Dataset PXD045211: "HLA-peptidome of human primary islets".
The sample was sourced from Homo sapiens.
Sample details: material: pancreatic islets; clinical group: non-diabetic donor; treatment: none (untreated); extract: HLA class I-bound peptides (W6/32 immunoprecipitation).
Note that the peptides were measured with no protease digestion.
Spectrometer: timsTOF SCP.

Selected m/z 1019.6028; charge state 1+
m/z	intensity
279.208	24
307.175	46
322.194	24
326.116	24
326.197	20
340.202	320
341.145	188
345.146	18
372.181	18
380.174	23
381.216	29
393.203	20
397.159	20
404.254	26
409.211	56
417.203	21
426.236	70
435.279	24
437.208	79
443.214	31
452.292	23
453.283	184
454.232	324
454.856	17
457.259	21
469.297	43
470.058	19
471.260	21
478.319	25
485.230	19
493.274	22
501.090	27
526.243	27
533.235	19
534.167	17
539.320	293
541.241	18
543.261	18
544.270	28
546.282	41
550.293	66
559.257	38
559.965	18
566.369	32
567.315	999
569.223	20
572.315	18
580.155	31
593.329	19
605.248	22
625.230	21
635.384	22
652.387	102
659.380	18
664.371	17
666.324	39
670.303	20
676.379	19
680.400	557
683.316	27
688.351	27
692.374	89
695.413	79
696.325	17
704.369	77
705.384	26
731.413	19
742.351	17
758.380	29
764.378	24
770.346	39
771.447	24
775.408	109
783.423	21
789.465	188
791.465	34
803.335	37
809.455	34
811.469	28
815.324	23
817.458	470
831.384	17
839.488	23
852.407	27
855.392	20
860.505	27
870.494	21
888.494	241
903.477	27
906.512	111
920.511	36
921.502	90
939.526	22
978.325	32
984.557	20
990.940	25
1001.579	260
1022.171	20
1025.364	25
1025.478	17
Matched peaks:
* 340.202 = y3+
* 453.283 = y4+
* 566.369 = y5+
* 695.413 = y6+
* 809.455 = y7+
* 906.512 = y8+
* 454.232 = b4+
* 567.315 = b5+
* 680.400 = b6+
* 817.458 = b7+
* 888.494 = b8+
* 322.194 = y3-H2O+
* 435.279 = y4-H2O+
* 437.208 = b4-NH3+
* 550.293 = b5-NH3+
* 870.494 = b8-H2O+
* 426.236 = a4+
* 539.320 = a5+
* 789.465 = a7+
* 860.505 = a8+
* 1001.579 = precursor-H2O+
* 341.145 = internal PNE
* 493.274 = internal EIIH
* 704.369 = internal PNEIIH
* 705.384 = internal PNEIIH isotope
First choice: IPNEIIHAL - 99%
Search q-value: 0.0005 | Taxon: Homo sapiens | Residues the ladder does not order: none